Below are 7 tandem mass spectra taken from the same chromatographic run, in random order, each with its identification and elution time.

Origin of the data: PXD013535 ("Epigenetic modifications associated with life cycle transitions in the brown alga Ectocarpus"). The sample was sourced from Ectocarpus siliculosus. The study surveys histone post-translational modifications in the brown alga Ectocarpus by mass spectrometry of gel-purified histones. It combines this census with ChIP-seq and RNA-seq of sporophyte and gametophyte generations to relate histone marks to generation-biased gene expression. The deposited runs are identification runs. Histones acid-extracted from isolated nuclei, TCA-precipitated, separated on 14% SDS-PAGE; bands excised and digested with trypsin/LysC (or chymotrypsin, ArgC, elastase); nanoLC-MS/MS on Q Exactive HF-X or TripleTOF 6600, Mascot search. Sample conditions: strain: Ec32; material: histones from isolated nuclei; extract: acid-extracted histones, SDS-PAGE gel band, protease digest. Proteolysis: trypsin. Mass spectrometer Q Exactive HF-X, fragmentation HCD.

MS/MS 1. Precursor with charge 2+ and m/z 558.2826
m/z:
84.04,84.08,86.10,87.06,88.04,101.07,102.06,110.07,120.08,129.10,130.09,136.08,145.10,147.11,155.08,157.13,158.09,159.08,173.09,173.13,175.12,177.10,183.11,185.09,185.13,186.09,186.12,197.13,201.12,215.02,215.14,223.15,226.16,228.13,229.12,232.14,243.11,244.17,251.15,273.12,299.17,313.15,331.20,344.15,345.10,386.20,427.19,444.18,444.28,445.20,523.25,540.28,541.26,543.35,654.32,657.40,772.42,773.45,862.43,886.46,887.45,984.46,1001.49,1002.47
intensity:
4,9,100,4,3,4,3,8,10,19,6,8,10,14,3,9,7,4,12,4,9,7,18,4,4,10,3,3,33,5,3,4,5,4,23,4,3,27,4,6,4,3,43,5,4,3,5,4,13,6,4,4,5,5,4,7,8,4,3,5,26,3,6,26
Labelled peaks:
- y1 +K, 147.11
- y2 +P, 244.17
- y3 +S, 331.20
- y4 +I, 444.28
- y5 +V, 543.35
- y6 +N, 657.40
- y7 +N(+0.98), 772.42
- y8 +D, 887.45
- y9 +D, 1002.47
- b2 +LD, 229.12
- b3 +D, 344.15
- y1-H2O, 129.10
- y1-NH3, 130.09
- y2-H2O, 226.16
- y9-H2O, 984.46
- a2, 201.12
- int(SP), 185.09
- int(DN(+0.98)N), 345.10
- int(DN(+0.98)NV), 444.18
- imm(K-NH3), 84.08
- imm(L/I), 86.10
- imm(N), 87.06
- imm(D), 88.04
Candidates, best first:
#1 LDDN(+0.98)NVISPK	fairly confident
#2 LDDNN(+0.98)VISPK	doubtful
Elution time: 39.8 minutes

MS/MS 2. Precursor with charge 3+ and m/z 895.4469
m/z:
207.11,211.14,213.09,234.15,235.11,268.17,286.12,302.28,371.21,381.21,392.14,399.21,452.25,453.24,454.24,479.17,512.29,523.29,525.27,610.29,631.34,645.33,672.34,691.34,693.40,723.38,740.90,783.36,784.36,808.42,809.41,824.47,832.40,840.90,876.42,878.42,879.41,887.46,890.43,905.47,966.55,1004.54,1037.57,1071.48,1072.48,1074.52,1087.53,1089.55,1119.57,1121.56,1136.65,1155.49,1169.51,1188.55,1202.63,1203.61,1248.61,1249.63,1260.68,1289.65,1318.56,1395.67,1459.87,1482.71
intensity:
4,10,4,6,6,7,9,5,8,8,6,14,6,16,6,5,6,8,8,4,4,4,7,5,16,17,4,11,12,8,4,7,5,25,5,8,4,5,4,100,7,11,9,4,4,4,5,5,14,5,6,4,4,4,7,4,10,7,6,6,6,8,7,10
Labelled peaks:
- y2 +SK, 234.15
- y3 +F, 381.21
- y4 +A, 452.25
- y5 +A, 523.29
- y7 +GL, 693.40
- y8 +N(+0.98), 808.42
- y9 +P, 905.47
- y9++, 453.24
- y10 +V, 1004.54
- y11 +D, 1119.57
- y12 +E, 1248.61
- y13 +F, 1395.67
- y14 +S, 1482.71
- b2 +LP, 211.14
- b3 +G, 268.17
- b4 +M, 399.21
- b5 +L, 512.29
- b11, 1202.63
- b12 +S, 1289.65
- b12++, 645.33
- b15++ +FED, 840.90
- b16++ +V, 890.43
- y9-H2O, 887.46
- b15-NH3++, 832.40
- a4, 371.21
- int(SF-CO), 207.11
- int(PN(+0.98)), 213.09
- int(SF), 235.11
- int(PGM), 286.12
- int(FED), 392.14
- int(PN(+0.98)GLAA), 525.27
Candidates, best first:
#1 LPGMLSFKDNVSFEDVPN(+0.98)GLAAFSK	confident
Elution time: 90.6 minutes

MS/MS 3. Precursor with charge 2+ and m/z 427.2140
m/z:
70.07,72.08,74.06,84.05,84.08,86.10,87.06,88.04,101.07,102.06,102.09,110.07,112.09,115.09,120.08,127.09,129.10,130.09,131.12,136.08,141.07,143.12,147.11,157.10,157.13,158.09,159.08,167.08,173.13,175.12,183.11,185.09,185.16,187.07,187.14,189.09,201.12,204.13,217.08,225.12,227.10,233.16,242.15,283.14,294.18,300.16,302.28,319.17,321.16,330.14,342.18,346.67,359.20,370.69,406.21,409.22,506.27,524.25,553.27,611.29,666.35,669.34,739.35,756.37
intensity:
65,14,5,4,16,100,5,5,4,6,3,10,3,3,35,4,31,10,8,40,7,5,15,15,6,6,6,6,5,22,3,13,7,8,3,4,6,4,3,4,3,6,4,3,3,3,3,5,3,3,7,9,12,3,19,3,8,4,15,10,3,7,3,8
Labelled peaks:
- y1 +R, 175.12
- y3 +PS, 359.20
- y4 +F, 506.27
- y5 +Y, 669.34
- y6 +S, 756.37
- b2 +PS, 185.09
- y1-NH3, 158.09
- y3-NH3, 342.18
- y6-NH3, 739.35
- b2-H2O, 167.08
- b3-H2O, 330.14
- a2, 157.10
- imm(P), 70.07
- imm(R-NH3), 112.09
- imm(F), 120.08
- imm(Y), 136.08
Candidates, best first:
#1 PSYFPSR	confident
Elution time: 37.1 minutes

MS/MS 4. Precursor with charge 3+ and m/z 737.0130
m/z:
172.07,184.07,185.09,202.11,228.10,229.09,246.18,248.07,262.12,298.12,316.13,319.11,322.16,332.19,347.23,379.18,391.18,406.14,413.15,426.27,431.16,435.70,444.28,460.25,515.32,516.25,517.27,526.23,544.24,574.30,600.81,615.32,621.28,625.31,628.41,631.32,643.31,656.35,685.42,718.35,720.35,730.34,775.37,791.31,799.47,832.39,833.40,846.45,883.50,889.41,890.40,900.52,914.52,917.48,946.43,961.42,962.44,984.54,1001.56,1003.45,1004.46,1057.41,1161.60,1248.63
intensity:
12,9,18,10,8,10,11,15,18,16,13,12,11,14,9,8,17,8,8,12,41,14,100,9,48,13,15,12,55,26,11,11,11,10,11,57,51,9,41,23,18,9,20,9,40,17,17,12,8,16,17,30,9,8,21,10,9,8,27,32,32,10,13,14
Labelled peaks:
- y2 +VK, 246.18
- y3 +T, 347.23
- y4 +P, 444.28
- y5 +A, 515.32
- y6 +L, 628.41
- y7 +G, 685.42
- y8 +N, 799.47
- y9 +T, 900.52
- y10 +T, 1001.56
- y11 +C(+57.02), 1161.60
- y12 +S, 1248.63
- y16++, 833.40
- b2 +PS, 185.09
- b4 +MD, 431.16
- b5 +L, 544.24
- b6 +V, 643.31
- b7 +S, 730.34
- b9 +C(+57.02)A, 961.42
- y4-H2O, 426.27
- y10-NH3, 984.54
- y19-NH3++, 1004.46
- b4-H2O, 413.15
- b5-H2O, 526.23
- b6-H2O, 625.31
- a5, 516.25
- a6, 615.32
- int(NG), 172.07
- int(SC(+57.02)), 248.07
- int(SC(+57.02)A), 319.11
- int(SC(+57.02)AS), 406.14
Candidates, best first:
#1 PSMDLVSC(+57.02)ASC(+57.02)TTNGLAPTVK	confident
Elution time: 66.5 minutes

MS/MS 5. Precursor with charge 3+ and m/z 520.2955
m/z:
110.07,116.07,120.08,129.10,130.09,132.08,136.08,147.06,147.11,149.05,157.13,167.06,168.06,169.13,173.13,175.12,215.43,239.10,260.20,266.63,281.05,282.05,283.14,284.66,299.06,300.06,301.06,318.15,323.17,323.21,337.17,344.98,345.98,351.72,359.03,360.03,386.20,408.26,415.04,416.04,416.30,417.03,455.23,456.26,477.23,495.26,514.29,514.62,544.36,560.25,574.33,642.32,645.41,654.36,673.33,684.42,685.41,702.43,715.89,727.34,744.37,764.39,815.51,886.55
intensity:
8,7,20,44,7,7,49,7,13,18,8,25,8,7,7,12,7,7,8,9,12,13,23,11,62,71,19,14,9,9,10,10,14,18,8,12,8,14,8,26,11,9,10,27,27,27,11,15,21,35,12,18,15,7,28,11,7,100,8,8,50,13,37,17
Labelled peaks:
- y1 +K, 147.11
- y3 +LR, 416.30
- y4 +Q, 544.36
- y5++ +T, 323.21
- y6 +G, 702.43
- y6++, 351.72
- y7 +L, 815.51
- y7++, 408.26
- y8 +A, 886.55
- y12++, 715.89
- b3 +KEQ, 386.20
- b4 +C(+71.04), 560.25
- b5 +L, 673.33
- b5++, 337.17
- b6 +A, 744.37
- y1-H2O, 129.10
- y1-NH3, 130.09
- y6-H2O, 684.42
- b6-NH3, 727.34
- precursor-H2O+++, 514.29
- precursor-NH3+++, 514.62
Candidates, best first:
#1 KEQC(+71.04)LALGTQLRK	fairly confident
Elution time: 31.2 minutes

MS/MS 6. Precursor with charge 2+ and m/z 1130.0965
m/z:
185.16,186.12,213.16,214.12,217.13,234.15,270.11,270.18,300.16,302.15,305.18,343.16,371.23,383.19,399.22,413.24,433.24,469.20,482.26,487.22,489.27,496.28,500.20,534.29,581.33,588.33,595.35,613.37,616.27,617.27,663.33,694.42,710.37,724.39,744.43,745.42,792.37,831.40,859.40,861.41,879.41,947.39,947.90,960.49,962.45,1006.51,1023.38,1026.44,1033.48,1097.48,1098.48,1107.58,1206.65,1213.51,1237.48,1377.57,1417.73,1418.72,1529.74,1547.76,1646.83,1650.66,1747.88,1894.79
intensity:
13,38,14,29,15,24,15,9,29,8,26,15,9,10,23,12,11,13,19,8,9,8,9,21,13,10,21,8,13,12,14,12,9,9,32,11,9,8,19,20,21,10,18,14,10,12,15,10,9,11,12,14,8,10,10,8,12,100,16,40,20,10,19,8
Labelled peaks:
- y4, 489.27
- y5 +V, 588.33
- y7 +GV, 744.43
- y9 +FN(+0.98), 1006.51
- y10 +T, 1107.58
- y11 +V, 1206.65
- y13 +PD, 1418.72
- y14 +E, 1547.76
- y15 +V, 1646.83
- y16 +T, 1747.88
- b2 +VL, 213.16
- b3 +G, 270.18
- b4 +E, 399.22
- y14-H2O, 1529.74
- b6-H2O, 595.35
- b7-H2O, 694.42
- a2, 185.16
- a4, 371.23
- int(LGE), 300.16
- int(VDQ), 343.16
Candidates, best first:
#1 VLGELTVEPDVTFN(+0.98)GVVDQVK	fairly confident
Elution time: 89.0 minutes

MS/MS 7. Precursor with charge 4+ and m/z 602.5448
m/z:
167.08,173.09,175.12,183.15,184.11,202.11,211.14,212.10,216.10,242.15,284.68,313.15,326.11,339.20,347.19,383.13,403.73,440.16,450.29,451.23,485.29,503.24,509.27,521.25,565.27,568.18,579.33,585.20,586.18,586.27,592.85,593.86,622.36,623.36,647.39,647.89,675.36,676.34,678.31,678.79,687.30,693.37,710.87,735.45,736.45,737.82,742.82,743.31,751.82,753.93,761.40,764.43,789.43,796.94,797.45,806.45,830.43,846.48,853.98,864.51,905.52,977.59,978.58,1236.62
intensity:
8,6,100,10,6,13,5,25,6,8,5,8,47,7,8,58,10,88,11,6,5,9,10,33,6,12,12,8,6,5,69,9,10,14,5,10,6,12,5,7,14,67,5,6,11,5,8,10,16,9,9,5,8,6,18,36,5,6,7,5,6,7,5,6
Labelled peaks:
- y4, 579.33
- y5 +N, 693.37
- y5++, 347.19
- y6 +L, 806.45
- y6++, 403.73
- y7 +V, 905.52
- y10 +SDE, 1236.62
- y11++ +L, 675.36
- y12++ +A, 710.87
- y13++ +T, 761.40
- b2 +PN, 212.10
- b3 +T, 313.15
- b11++, 586.27
- b13++ +SD, 687.30
- b14++ +E, 751.82
- y5-NH3, 676.34
- y6-NH3, 789.43
- y8-NH3++, 509.27
- b13-NH3++, 678.79
- b14-H2O++, 742.82
- b14-NH3++, 743.31
- a2, 184.11
Candidates, best first:
#1 PNTSFSN(+0.98)HTALSDEVLNEFRK	fairly confident
Elution time: 65.5 minutes